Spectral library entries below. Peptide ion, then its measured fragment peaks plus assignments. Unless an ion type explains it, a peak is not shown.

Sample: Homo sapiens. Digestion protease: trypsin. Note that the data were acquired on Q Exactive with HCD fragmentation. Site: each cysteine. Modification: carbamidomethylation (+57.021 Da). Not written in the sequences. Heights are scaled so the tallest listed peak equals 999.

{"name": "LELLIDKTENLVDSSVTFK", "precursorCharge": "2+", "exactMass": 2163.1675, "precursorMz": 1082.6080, "mz_values": [356.22, 1582.78, 243.14, 1339.67, 469.31, 1074.08, 395.24, 668.37, 783.40, 1467.75, 961.52, 294.19, 1109.57, 882.46, 848.44, 904.99, 441.31, 1238.64, 1265.68, 227.18, 995.54, 734.40], "intensity_values": [999, 683, 661, 616, 474, 450, 396, 369, 362, 326, 310, 304, 275, 254, 250, 238, 187, 185, 183, 173, 163, 142], "label": ["b3", "y14", "b2", "y12", "b4", "parent-NH3++", "y3", "y6", "y7", "y13", "y17++", "y2", "y10", "y8", "y15++", "y16++", "a4", "y11", "b11-NH3", "internal LL", "y9", "y13++"]}
Match confidence: 99%